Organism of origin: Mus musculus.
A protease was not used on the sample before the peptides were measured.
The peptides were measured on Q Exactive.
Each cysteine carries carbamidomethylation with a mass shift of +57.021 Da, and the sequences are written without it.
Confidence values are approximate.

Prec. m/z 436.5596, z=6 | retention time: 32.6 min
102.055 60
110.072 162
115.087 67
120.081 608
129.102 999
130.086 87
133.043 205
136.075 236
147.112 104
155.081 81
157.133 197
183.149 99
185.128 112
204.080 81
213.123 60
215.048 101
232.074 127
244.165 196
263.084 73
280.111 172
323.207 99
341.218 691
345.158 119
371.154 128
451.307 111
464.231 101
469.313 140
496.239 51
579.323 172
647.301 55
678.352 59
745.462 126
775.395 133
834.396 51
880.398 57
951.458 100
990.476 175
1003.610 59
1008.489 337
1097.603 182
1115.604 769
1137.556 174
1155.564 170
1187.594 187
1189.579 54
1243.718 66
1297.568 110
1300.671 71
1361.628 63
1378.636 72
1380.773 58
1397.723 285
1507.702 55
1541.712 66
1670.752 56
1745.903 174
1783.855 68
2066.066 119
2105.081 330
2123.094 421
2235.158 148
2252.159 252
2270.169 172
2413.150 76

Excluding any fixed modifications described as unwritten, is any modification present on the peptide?
No, nothing to report.

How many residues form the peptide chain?
It contains 23 residues.

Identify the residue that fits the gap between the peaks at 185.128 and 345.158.
Observed difference: 160.030. Matching residue: cysteine (C) with carbamidomethylation. Residue mass: 160.031.

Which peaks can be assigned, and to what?
147.112,y1 +K
244.165,y2 +P
341.218,y3 +P
469.313,y4 +K
745.462,y6 +YL
1115.604,y10
2066.066,y18
2123.094,y19 +G
2270.169,y20 +F
185.128,b2 +LA
345.158,b3 +C
1137.556,b20^2
129.102,y1-18
130.086,y1-17
323.207,y3-18
1097.603,y10-18
2105.081,y19-18
2252.159,y20-18
2413.150,y21-17
157.133,a2
155.081,int(PG)
204.080,int(AC-28)
232.074,int(AC)
371.154,int(PGTD)
647.301,int(PGTDYL)
102.055,imm. E
110.072,imm. H
120.081,imm. F
133.043,imm. C(cam)
136.075,imm. Y

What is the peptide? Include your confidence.
LACFGTQREGNHKPGTDYLKPPK, 0.99

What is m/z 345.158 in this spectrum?
m/z 345.158, ion b3, the first 3 residues (LAC), charge 1+.